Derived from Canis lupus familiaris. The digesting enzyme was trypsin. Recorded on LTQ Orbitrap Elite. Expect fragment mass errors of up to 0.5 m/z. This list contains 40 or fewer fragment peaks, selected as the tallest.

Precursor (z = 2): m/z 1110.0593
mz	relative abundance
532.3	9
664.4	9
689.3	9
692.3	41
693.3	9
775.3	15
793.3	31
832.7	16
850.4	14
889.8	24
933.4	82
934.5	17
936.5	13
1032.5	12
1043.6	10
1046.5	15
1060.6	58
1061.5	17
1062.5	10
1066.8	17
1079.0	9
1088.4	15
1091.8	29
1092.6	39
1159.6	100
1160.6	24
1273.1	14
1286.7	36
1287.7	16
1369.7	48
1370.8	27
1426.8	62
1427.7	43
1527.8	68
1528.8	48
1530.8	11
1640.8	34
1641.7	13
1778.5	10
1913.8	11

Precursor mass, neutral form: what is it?
It comes to 2218.104 Da, via (m/z − 1.00728) × 2.

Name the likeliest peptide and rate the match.
1. PSQEHLTGPLPEPFTNGEIR | 99%

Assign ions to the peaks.
a6	664.4
y6	689.3
b6	692.3
b6 isotope	693.3
b7-H2O	775.3
b7	793.3
b8	850.4
y16 2+	889.8
y8	933.4
y8 isotope	934.5
a10	1032.5
b10-NH3	1043.6
b10	1060.6
y9	1062.5
y10	1159.6
y10 isotope	1160.6
b12	1286.7
b12 isotope	1287.7
y12	1369.7
y12 isotope	1370.8
y13	1426.8
y13 isotope	1427.7
y14	1527.8
y14 isotope	1528.8
b14	1530.8
y15	1640.8
y15 isotope	1641.7
b18-H2O	1913.8

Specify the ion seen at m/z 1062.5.
m/z 1062.5 is identified as y9, representing the last 9 residues (EPFTNGEIR), charge 1+.